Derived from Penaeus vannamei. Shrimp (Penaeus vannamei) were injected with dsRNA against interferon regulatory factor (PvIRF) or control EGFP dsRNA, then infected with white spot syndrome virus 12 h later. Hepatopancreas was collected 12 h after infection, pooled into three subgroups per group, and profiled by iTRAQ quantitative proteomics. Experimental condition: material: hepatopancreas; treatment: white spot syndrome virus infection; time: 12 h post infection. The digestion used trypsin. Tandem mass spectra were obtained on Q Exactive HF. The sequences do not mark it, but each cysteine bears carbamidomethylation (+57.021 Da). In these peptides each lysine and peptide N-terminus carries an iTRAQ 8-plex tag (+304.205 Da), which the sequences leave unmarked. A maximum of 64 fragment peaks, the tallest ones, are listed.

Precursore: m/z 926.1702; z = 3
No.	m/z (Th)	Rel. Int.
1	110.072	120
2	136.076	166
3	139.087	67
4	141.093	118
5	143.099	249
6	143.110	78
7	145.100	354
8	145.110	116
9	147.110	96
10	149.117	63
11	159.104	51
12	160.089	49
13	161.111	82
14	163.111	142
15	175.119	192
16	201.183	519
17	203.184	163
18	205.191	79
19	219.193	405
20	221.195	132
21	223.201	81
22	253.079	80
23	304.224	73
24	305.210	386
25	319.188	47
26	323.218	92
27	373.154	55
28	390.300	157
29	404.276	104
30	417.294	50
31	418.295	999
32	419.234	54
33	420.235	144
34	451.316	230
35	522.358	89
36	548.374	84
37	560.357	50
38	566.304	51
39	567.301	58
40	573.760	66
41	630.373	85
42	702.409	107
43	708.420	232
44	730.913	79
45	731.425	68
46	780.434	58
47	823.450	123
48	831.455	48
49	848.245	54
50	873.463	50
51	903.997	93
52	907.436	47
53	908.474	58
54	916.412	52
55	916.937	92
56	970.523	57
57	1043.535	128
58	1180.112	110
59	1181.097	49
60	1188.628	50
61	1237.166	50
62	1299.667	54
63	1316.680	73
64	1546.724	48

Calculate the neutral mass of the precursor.
It is 2775.489 Da, since (m/z − 1.00728) × 3 gives that value.

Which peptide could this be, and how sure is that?
IPDGKPEN[Deamidated]QFAFN[Deamidated]GEAK (good, 95%)

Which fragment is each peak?
  418.295 b1
  708.420 y4
  451.316 y1
  390.300 a1
  823.450 y5
  1180.112 y16^2
  702.409 internal PDGK
  903.997 b11^2
  522.358 y2
  630.373 b3
  730.913 b8^2
  1316.680 y9
  970.523 y6
  1299.667 y9-NH3
  560.357 b5^2
  1188.628 y8

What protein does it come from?
Inorganic pyrophosphatase (C7M84_006569, A0A3R7PKM8), residues 236 to 252 (other genes whose proteins hold it: 1).

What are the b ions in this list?
b1, b3, b5, b8 and b11.

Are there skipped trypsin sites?
No.

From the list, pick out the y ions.
y1, y2, y4, y5, y6, y8, y9 and y16.